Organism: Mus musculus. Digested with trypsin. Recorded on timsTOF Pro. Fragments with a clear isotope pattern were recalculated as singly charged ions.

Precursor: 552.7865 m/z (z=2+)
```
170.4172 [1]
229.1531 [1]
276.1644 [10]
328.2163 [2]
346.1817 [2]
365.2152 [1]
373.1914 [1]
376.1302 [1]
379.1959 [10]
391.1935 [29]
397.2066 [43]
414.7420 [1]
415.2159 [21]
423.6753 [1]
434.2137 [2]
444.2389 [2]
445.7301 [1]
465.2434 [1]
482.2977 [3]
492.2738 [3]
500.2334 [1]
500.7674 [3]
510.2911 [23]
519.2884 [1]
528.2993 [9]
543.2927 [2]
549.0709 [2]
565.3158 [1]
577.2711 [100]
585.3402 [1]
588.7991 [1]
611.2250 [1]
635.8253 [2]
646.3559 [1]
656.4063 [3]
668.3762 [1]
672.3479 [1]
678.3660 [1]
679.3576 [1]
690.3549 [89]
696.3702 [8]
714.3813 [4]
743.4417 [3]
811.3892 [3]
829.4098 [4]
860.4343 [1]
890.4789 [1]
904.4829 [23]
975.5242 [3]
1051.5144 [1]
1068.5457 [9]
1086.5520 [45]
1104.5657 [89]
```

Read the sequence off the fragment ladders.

Precursor: m/z 552.7865; charge: 2+; neutral mass: 1103.558 Da.

The y ladder begins at 19.018 (water plus a proton) and is read from the C-terminus:
y2 276.1644: +257.1466 = possibly E + K, or R + T
y3 391.1935: +115.0291 = D
y4 577.2711: +186.0776 = W
y5 690.3549: +113.0838 = L/I
y(n) 904.4829: +214.1280 = possibly L/I + T
y(n) 975.5242: +71.0413 = A
Spacing between the final y ion and MH+: 129.04 = E

b series | from N-terminus | start H+ (1.007):
b(n) 415.2159: +414.2086 = unidentified residues
b(n) 528.2993: +113.0834 = L/I
b(n) 714.3813: +186.0820 = W
b(n) 829.4098: +115.0285 = D
Step from the last b ion to MH+ less water: 257.15 = possibly E + K, or R + T

These singly charged ions give only part of the sequence: EA{214.1280}LWD{257.1466}. Each L may be isoleucine.

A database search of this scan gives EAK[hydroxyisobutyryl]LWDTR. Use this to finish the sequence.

The gap of 214.1280 is K[hydroxyisobutyryl], calculated 214.132.
The gap of 257.1466 is TR, calculated 257.149.
The whole peptide comes to 1103.561 Da, against 1103.558 measured.

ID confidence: good, 90%
Fragment ions: y4+ = 577.2711; parent+ = 1104.5657; y5+ = 690.3549; b3-H2O+ = 397.2066; y3+ = 391.1935; b4-H2O+ = 510.2911; y6+ = 904.4829; b3+ = 415.2159; y2+ = 276.1644; b4+ = 528.2993; b5-H2O+ = 696.3702; b6+ = 829.4098; b5+ = 714.3813; b6-H2O+ = 811.3892; y7+ = 975.5242; y6-NH3++ = 444.2389; internal AK[hydroxyisobutyryl]LW = 585.3402; y5-H2O+ = 672.3479